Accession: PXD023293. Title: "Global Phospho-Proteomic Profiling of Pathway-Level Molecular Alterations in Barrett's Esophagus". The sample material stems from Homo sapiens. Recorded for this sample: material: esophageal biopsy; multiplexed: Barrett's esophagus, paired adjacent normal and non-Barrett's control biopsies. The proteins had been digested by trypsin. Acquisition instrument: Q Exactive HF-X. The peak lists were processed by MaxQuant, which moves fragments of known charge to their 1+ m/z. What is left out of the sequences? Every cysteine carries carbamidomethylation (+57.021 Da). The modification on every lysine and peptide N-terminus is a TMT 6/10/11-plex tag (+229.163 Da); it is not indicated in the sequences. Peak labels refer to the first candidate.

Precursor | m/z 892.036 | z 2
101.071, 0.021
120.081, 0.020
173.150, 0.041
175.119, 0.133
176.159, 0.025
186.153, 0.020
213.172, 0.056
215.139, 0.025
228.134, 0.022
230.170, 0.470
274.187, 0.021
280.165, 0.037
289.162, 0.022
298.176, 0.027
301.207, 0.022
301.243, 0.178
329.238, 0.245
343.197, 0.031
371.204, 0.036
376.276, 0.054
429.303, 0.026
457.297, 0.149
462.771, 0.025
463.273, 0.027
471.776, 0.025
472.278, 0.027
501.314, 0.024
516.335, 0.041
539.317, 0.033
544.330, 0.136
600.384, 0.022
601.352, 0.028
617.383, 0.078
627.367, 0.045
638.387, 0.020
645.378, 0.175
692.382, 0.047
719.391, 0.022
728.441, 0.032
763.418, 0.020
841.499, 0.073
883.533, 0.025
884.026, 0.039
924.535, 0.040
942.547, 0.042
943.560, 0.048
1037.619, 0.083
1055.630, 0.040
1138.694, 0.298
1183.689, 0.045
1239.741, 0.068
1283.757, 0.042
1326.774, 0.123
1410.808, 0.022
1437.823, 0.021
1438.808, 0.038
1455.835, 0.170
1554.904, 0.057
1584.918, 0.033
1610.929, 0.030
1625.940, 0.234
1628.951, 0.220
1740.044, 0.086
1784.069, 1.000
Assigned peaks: 175.119 [y1 +R], 274.187 [y2 +V], 501.314 [y4 +IN], 600.384 [y5 +V], 728.441 [y6 +Q], 1138.694 [y10], 1239.741 [y11 +T], 1326.774 [y12 +S], 329.238 [b1 +V], 457.297 [b2 +Q], 544.330 [b3 +S], 645.378 [b4 +T], 841.499 [b6 +PV], 942.547 [b7 +T], 1055.630 [b8 +I], 1183.689 [b9 +Q], 371.204 [y3-NH3], 463.273 [y8-NH3(2+)], 627.367 [b4-H2O], 924.535 [b7-H2O], 1037.619 [b8-H2O], 301.243 [a1], 429.303 [a2], 516.335 [a3], 617.383 [a4], 280.165 [int(TPV-H2O)], 298.176 [int(TPV)], 343.197 [int(TIQ)], 539.317 [int(PVTIQ)], 638.387 [int(PVTIQV)], 101.071 [imm. Q], 230.170 [tag ion]
Candidate: VQSTPVTIQVINVR 99%
Intensity explained: 52%
Backbone bonds with an ion: 11 of 13
Protein: Desmoglein-3 (DSG3, P32926)
Location: 365-378
Organism: Homo sapiens